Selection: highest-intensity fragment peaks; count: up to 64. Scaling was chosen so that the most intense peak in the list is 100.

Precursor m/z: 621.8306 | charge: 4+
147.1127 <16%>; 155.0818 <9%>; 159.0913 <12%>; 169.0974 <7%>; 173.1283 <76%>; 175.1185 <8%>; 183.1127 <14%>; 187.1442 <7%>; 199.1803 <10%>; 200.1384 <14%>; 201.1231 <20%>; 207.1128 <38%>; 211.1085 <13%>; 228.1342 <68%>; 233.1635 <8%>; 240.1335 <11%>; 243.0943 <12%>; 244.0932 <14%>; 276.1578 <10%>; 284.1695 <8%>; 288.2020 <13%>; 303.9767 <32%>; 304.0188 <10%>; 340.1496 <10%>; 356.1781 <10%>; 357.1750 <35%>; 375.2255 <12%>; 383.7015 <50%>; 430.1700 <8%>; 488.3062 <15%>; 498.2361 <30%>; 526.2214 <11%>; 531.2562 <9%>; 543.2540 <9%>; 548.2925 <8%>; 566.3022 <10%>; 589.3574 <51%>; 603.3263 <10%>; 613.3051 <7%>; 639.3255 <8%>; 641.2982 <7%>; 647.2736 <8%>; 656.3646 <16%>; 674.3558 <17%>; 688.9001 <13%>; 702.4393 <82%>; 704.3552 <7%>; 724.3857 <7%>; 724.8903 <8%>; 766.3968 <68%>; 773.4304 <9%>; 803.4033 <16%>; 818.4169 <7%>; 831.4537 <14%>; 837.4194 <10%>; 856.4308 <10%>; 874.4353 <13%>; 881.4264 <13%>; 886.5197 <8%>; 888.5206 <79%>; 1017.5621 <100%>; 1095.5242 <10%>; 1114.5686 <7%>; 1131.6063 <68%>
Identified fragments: y1 +R 175.1185, y7 766.3968, y7(2+) 383.7015, y8 +D 881.4264, y14(2+) 724.3857, b2 +SL 201.1231, b6 704.3552, b11(2+) 603.3263, b2-H2O 183.1127, a2 173.1283, int. PAA 240.1335, int. QDI 357.1750, y14(2+) isotope 724.8903
Candidate sequences:
* SLFQDIHPVPAALTLDPGTAHQR 0.90
PTMs: none | Elemental formula: C111H174N32O33 | Monoisotopic mass: 2483.2921 Da | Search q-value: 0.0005 | Protein match: E3 ubiquitin-protein ligase TRIM62 (TRIM62, E1BK51) | Neutral mass: 2483.293 Da

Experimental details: The sample is from Bos taurus. Recorded for this sample: material: testes parenchyma. Digestion: trypsin. Fragmentation by HCD; spectra measured on Q Exactive.